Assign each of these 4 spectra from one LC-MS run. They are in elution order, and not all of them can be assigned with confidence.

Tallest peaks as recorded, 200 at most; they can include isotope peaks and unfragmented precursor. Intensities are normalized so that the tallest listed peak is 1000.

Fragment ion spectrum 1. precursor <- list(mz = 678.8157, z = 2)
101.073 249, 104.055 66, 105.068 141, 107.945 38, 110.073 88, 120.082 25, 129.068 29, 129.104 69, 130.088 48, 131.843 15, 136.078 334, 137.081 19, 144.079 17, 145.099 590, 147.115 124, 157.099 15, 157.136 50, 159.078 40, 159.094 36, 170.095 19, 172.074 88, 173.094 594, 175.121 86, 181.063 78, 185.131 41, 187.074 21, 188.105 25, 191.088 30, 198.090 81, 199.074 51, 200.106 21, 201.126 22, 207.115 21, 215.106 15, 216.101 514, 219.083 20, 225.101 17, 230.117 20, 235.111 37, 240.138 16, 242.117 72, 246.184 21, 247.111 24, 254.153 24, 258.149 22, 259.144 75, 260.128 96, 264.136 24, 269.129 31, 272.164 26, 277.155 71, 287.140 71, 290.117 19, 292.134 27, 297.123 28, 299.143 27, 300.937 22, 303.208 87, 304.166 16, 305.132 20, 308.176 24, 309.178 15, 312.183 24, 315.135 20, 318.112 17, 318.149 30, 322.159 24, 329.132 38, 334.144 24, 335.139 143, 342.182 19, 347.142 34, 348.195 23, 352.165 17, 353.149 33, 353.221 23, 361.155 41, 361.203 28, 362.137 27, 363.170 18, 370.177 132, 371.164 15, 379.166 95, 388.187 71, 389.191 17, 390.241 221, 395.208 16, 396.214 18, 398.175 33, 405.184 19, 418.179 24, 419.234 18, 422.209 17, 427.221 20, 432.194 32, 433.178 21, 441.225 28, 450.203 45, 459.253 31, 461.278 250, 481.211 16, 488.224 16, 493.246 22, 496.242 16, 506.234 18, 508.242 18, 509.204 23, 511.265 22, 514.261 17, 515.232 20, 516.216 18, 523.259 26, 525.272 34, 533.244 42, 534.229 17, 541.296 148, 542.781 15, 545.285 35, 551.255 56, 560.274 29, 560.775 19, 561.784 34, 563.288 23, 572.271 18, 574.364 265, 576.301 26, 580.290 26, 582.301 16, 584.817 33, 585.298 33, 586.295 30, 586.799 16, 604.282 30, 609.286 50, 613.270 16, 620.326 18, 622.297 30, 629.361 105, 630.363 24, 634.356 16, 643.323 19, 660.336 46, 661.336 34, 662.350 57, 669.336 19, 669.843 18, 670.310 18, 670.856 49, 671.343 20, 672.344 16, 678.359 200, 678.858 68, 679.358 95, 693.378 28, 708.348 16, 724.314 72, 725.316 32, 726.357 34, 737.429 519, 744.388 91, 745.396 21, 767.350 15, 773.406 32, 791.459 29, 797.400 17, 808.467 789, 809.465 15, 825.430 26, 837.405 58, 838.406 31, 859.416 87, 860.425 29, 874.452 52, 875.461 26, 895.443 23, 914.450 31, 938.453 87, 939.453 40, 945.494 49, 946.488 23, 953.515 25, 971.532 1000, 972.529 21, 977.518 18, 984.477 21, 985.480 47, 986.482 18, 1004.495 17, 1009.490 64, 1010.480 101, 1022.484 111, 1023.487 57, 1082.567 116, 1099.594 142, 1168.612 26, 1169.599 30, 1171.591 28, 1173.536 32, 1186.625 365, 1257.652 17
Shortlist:
- MSQATLDTM[Oxidation]WR picked at isotope +1, likely
Matched peaks:
Imm-Q 101.073
y7 938.453
y1 175.121
y5 724.314
Imm-M 104.055
y8 1009.490
y6 837.405
y7-CH4SO 874.452
y4 609.286
y8-CH4SO 945.494
y7 isotope 939.453
b3-H2O 329.132
Imm-W 159.094
b3 347.142
y5 isotope 725.316
y6-CH4SO 773.406
y6 isotope 838.406
y10-NH3++ 604.282
a2 191.088
y9-H2O++ 560.274
y2 361.203
y7-CH4SO isotope 875.461
b4 418.179
b2 219.083
y9-H2O++ isotope 560.775
y3 508.242
y8-H2O++ 496.242

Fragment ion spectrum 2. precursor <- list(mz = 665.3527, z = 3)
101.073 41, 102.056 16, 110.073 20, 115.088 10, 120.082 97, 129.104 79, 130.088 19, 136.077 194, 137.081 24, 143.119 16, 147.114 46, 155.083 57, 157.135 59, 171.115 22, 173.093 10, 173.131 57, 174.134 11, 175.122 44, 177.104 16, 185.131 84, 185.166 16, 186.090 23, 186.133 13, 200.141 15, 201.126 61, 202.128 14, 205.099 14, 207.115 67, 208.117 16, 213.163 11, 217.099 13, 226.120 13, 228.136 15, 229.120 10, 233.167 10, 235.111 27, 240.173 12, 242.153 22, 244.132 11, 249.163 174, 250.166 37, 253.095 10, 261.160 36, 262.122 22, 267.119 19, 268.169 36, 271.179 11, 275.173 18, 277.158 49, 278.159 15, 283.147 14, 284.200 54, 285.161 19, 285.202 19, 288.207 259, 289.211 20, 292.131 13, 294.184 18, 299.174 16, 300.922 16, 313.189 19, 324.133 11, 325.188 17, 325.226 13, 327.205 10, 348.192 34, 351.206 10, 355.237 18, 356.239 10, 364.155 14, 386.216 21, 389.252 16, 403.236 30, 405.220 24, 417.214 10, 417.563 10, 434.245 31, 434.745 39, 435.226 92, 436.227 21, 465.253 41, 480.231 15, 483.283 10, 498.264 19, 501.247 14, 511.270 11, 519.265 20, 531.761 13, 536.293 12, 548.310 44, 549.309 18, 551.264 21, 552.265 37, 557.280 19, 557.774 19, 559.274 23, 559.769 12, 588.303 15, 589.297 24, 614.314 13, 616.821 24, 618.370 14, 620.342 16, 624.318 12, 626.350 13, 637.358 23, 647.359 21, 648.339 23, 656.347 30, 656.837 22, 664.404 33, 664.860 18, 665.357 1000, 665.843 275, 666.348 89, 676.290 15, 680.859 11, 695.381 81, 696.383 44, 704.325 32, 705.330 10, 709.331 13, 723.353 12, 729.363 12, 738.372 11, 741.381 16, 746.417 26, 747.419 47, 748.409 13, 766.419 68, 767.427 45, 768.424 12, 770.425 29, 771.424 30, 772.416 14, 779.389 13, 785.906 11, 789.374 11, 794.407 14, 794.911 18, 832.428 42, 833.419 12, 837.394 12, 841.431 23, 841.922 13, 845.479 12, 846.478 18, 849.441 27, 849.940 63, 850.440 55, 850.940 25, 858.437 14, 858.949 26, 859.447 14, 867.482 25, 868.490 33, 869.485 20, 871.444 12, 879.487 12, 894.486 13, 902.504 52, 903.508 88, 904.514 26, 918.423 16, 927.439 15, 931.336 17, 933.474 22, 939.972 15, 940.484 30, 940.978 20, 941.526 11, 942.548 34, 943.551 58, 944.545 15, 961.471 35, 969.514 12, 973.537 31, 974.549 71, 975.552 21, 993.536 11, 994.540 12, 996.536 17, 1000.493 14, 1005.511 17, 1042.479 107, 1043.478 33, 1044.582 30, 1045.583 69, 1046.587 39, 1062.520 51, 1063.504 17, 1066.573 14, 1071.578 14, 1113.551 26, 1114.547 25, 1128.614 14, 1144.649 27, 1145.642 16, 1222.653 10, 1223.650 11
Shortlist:
- LYQLDHTQNLAFLSSNK picked at isotope +2, toss-up
- LYQLDHTQN[Deamidated]LAFLSSNK picked at isotope +1, toss-up
- LYQLDHTQ[Deamidated]NLAFLSSNK picked at isotope +1, long shot
Deamidation and a 13C precursor both add about 1 Da.
Matched peaks (top candidate):
Imm-Y 136.077
a2 249.163
Imm-F 120.082
y4 435.226
y6 695.381
y1-H2O 129.104
y7 766.419
y15-NH3++ 849.940
y15-NH3++ isotope 850.440
b2 277.158
y1 147.114
y7 isotope 767.427
y5 548.310
y6 isotope 696.383
Imm-Q 101.073
a2 isotope 250.166
y2 261.160
y3 348.192
y15-H2O++ 849.441
b9 1113.551
y15-NH3++ 2nd isotope 850.940
b9 isotope 1114.547
b3 405.220
Imm-Y isotope 137.081
y4 isotope 436.227
Imm-H 110.073
b9++ 557.280
y1-NH3 130.088
y5 isotope 549.309
internal NLA 299.174
y16++ 939.972
b2 isotope 278.159
y7-H2O 748.409
y13-NH3++ 729.363
y7 2nd isotope 768.424
y9 isotope 994.540
b7 871.444
y9 993.536
y2-NH3 244.132
y14-NH3++ 785.906
y11 isotope 1223.650
y4-H2O 417.214
y11 1222.653

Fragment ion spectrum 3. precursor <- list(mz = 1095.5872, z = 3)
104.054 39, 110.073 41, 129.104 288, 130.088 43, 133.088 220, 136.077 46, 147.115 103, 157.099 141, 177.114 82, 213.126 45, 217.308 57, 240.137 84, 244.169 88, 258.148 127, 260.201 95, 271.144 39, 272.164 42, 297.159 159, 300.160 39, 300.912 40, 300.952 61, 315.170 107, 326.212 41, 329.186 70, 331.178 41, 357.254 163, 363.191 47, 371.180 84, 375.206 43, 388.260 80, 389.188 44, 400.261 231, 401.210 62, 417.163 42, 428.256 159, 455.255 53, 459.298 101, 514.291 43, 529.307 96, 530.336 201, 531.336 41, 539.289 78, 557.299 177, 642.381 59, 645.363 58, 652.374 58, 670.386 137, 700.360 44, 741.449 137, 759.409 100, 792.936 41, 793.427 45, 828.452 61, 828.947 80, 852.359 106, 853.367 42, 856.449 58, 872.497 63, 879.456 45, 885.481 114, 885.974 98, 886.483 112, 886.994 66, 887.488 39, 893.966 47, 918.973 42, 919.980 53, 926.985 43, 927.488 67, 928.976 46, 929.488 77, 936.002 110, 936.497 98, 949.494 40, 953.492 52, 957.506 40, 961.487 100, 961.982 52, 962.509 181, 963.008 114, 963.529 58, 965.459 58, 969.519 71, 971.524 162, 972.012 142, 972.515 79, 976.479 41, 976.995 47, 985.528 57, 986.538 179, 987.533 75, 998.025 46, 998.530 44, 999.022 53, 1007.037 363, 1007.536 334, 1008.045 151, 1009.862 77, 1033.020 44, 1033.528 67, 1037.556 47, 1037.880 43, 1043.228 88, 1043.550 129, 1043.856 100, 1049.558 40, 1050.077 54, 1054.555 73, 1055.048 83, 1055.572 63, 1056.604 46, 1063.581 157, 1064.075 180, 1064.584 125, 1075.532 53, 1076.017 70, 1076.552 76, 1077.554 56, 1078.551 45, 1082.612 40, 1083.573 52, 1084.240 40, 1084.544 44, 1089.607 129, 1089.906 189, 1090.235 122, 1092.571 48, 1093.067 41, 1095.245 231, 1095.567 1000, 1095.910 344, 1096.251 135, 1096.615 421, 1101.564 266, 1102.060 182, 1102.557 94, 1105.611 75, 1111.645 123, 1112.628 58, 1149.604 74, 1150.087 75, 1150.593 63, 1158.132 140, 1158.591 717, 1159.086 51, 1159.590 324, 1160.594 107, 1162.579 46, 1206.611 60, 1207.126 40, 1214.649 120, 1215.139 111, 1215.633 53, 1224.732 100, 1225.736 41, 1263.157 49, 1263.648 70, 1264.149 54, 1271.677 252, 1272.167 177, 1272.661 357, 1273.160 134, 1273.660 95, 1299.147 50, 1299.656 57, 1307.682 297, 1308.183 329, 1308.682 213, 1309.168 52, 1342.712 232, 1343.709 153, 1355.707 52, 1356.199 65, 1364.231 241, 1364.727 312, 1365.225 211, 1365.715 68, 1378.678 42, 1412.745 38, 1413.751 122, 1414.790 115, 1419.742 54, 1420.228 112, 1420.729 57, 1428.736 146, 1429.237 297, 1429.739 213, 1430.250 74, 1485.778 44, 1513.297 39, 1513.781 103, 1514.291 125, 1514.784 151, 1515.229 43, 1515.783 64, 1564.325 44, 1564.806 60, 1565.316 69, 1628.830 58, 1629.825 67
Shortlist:
- GVTGLELADILHIDHANTAALGDNLNDAAQIK picked at isotope +1, near certain
Organism: Leuconostoc gasicomitatum; Order taken from the database: G1-V2, A8-D9
Matched peaks:
y11 1158.591
b20++ 1007.037
b20++ isotope 1007.536
y25++ isotope 1308.183
y11 isotope 1159.590
y26++ isotope 1364.727
y25++ 1307.682
y27++ isotope 1429.237
a2 129.104
y10 1101.564
y12 1271.677
y26++ 1364.231
y13 1342.712
prec+++ 1095.245
a5 400.261
y27++ 2nd isotope 1429.739
y25++ 2nd isotope 1308.682
y26++ 2nd isotope 1365.225
y5 530.336
b19-H2O++ 962.509
b21++ isotope 1064.075
y9 986.538
b6 557.299
b19++ 971.524
b4-H2O 297.159
b5 428.256
b21++ 1063.581
y13 isotope 1343.709
b20++ 2nd isotope 1008.045
y27++ 1428.736
b2 157.099
b7 670.386
b3 258.148
b21++ 2nd isotope 1064.584
y14 1413.751
y23++ 1214.649
b17++ 885.481
b19-H2O++ isotope 963.008
y27-NH3++ 1420.228
b18++ 936.002
b4 315.170
y11 2nd isotope 1160.594
y1 147.115
y4 459.298
y7 759.409
b18++ isotope 936.497
a6 529.307
y2 260.201
b3-H2O 240.137
b16++ isotope 828.947
y3 388.260
b6-H2O 539.289
y9 isotope 987.533
y27++ 3rd isotope 1430.250
b23++ 1149.604
b25++ isotope 1263.648
y20++ isotope 1033.528
b18-NH3++ 927.488
y16 isotope 1629.825
y26-NH3++ isotope 1356.199
y8 872.497
internal TGLE 401.210
b16++ 828.452
b7-H2O 652.374
b9 856.449
y6 645.363
y16 1628.830
y27-NH3++ isotope 1420.729
y27-H2O++ 1419.742
b25++ 2nd isotope 1264.149
y26-NH3++ 1355.707
b22-NH3++ 1083.573
b25++ 1263.157
b20-H2O++ 998.025
b20-H2O++ isotope 998.530
y30++ 1564.325
y10-NH3 1084.544
y20++ 1033.020
b18-H2O++ 926.985
y1-NH3 130.088
y18++ 918.973
internal TGL 272.164
y5 isotope 531.336
Imm-H 110.073
b15++ 792.936
y19++ 976.479
b11 1082.612
internal GLE 300.160
internal AAQ 271.144

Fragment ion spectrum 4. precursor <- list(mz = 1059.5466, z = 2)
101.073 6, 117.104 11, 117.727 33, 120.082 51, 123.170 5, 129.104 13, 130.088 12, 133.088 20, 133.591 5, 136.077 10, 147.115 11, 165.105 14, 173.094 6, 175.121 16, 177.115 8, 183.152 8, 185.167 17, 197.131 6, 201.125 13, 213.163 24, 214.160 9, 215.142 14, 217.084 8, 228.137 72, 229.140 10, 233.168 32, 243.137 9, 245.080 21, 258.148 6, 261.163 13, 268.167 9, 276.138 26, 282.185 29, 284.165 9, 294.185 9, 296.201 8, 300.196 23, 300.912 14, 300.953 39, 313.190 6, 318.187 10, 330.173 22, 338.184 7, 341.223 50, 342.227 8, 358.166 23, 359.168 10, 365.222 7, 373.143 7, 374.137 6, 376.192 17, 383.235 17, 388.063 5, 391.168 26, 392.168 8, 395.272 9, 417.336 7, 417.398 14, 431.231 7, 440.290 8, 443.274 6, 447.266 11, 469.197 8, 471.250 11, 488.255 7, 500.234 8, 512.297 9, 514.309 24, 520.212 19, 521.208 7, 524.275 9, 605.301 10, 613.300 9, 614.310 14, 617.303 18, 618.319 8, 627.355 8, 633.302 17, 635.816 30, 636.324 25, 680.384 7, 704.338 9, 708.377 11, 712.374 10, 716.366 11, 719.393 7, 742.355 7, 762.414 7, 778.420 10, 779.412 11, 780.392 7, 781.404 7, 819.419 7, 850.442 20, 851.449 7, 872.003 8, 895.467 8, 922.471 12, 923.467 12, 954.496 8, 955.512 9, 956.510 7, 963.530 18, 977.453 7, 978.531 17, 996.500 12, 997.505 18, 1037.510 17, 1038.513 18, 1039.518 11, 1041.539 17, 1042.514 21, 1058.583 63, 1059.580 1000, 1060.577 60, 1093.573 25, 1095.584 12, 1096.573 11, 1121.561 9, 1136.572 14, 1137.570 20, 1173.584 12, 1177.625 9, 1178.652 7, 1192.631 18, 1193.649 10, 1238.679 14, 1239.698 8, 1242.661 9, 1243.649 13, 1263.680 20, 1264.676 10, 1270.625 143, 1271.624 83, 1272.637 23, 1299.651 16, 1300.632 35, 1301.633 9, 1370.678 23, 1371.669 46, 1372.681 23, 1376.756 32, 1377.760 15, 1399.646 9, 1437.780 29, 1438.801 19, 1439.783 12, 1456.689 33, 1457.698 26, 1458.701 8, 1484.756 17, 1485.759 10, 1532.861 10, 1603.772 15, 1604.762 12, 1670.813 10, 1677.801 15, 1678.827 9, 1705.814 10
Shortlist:
- VLSITFGEPPVTFDFEYR picked at isotope +1, very likely
Order taken from the database: V1-L2, I4-T5, G7-E8, P10-V11, T12-D14, F15-E16
Matched peaks:
y10 1270.625
y10 isotope 1271.624
Imm-F 120.082
y12 1456.689
y10++ 635.816
b3-H2O 282.185
y12 isotope 1457.698
y10++ isotope 636.324
b2 213.163
y10 2nd isotope 1272.637
b3 300.196
a2 185.167
y1 175.121
y13 1603.772
y4 614.310
y9 1173.584
Imm-Y 136.077
internal PPV 294.185
b4-H2O 395.272
y12 2nd isotope 1458.701
y2 338.184
y7 977.453

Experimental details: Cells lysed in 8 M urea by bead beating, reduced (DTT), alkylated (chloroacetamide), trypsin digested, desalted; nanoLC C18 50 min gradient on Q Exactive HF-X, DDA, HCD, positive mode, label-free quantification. The sample: material: bacterial cells; medium: meat simulation medium; time: exponential growth phase. Protease for the digest: trypsin. Instrument used: Q Exactive HF-X. Fragmentation used: HCD.